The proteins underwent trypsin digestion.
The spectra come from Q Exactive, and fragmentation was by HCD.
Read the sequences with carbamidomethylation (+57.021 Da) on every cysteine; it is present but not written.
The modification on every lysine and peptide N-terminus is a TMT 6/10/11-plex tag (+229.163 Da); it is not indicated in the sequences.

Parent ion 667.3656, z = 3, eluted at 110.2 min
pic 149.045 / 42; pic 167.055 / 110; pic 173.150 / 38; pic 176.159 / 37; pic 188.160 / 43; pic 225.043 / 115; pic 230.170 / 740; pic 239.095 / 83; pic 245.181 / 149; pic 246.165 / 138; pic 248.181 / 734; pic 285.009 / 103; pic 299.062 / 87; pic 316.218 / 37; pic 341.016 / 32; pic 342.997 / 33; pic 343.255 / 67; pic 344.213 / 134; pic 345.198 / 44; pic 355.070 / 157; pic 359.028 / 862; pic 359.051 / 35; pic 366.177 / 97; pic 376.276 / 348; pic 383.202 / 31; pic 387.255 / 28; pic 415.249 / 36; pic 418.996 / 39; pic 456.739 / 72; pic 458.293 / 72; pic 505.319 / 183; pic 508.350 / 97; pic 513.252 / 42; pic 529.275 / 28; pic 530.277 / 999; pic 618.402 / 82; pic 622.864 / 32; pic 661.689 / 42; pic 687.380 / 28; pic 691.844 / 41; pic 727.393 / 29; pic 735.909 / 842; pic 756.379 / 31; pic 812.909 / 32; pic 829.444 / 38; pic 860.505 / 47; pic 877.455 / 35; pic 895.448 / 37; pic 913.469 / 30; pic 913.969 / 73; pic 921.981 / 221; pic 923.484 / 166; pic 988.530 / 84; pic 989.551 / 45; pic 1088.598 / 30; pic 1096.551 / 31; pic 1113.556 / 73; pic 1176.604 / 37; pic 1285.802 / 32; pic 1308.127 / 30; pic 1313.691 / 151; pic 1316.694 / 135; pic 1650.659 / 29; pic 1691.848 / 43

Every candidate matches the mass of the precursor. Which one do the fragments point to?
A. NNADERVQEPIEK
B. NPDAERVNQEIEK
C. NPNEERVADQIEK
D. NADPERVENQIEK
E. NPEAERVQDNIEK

Best fit: D
Matched b and y ions by option: 6 for A, 12 for B, 6 for C, 15 for D and 6 for E.

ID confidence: 0.99
Matched peaks: b3 (530.277); y10(2+) (735.909); intact tag (230.170); y1 (376.276); y2 (505.319); b1 (344.213); y3 (618.402); b6(2+) (456.739); y5 (860.505); y6 (989.551); b3-17 (513.252); precursor-17(3+) (661.689); b10(2+) (691.844); a1 (316.218); b6-17 (895.448); b2 (415.249); y8(2+) (622.864); b12(2+) (812.909); int(PER) (383.202); b5 (756.379); y10-17(2+) (727.393); y9(2+) (687.380); a2 (387.255)